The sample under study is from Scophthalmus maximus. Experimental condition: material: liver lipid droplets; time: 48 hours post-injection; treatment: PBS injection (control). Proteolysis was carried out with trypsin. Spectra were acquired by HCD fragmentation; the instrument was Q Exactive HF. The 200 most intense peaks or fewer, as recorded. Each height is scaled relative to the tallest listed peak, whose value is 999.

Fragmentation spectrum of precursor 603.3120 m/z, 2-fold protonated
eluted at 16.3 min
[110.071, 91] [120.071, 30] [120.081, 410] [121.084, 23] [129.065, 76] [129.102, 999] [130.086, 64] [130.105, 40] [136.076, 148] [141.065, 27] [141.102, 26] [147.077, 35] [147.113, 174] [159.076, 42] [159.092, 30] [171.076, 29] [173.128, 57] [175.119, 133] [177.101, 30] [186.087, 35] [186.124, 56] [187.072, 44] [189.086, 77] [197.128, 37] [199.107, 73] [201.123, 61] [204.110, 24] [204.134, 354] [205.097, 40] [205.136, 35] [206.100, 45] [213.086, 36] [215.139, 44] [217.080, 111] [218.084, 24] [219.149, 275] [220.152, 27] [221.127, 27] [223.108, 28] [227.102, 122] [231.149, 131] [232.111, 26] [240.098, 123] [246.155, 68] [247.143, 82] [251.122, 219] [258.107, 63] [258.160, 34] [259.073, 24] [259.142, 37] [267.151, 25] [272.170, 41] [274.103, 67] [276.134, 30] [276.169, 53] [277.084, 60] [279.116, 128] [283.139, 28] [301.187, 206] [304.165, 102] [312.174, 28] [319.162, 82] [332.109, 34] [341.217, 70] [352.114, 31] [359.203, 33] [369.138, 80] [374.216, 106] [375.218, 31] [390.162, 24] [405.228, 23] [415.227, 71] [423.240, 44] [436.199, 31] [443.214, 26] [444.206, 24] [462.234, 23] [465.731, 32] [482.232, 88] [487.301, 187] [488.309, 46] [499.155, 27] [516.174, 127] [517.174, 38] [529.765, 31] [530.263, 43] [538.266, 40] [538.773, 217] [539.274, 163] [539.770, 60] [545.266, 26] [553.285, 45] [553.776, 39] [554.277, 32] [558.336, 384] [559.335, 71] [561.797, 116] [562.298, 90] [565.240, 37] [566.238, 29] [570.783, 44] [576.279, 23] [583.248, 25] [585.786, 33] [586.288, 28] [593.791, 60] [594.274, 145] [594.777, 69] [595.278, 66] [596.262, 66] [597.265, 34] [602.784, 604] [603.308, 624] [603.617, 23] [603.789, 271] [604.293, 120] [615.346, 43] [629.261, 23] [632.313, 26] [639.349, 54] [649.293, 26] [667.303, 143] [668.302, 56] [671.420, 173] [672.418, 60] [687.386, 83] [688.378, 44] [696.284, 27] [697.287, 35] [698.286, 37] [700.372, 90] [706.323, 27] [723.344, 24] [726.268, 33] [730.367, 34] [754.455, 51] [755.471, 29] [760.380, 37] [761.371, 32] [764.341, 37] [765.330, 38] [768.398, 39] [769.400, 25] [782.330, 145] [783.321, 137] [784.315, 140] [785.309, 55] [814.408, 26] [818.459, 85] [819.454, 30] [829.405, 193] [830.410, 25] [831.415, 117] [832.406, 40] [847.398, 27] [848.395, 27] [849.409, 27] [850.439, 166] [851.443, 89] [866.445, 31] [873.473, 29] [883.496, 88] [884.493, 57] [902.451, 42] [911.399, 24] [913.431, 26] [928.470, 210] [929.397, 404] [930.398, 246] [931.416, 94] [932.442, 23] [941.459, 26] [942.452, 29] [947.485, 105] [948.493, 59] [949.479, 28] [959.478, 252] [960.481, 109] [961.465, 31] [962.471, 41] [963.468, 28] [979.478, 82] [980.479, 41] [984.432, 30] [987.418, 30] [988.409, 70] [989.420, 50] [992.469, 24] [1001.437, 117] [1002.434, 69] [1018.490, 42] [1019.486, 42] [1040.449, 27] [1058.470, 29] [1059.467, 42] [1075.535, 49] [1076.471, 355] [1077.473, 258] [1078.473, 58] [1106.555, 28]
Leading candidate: unidentified
Neutral mass: 1204.609 Da